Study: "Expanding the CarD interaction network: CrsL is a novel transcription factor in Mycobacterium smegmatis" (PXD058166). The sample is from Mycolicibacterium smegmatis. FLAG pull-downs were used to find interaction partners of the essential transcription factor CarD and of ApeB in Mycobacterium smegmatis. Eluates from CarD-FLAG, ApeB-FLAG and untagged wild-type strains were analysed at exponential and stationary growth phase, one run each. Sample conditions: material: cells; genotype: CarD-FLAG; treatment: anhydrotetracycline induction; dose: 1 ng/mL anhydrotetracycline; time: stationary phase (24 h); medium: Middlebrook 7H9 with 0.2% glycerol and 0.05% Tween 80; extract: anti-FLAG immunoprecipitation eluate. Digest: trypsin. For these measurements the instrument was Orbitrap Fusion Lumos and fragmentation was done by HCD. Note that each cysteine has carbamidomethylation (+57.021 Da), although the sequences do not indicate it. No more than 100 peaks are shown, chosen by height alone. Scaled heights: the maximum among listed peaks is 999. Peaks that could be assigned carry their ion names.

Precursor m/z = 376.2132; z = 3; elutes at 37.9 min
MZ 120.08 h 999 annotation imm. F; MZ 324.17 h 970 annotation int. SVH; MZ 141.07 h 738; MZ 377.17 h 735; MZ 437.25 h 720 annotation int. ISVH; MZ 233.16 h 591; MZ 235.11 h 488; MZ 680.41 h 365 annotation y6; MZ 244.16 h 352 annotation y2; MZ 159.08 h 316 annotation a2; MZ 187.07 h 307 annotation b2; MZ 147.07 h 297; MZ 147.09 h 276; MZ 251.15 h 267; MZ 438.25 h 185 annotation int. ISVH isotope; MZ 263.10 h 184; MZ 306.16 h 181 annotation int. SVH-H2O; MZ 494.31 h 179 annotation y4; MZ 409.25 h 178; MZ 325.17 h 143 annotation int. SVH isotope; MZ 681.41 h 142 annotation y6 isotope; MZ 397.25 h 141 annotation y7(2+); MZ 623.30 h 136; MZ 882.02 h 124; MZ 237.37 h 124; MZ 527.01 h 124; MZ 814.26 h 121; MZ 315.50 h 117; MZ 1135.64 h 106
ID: ADFISVHLPK
Confidence: near certain
Modifications: none
Chemical formula: C53H83N13O14
Explained intensity: 52%
Bonds covered: 5 of 9
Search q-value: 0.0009
Species: Mycolicibacterium smegmatis
Neutral mass: 1125.618 Da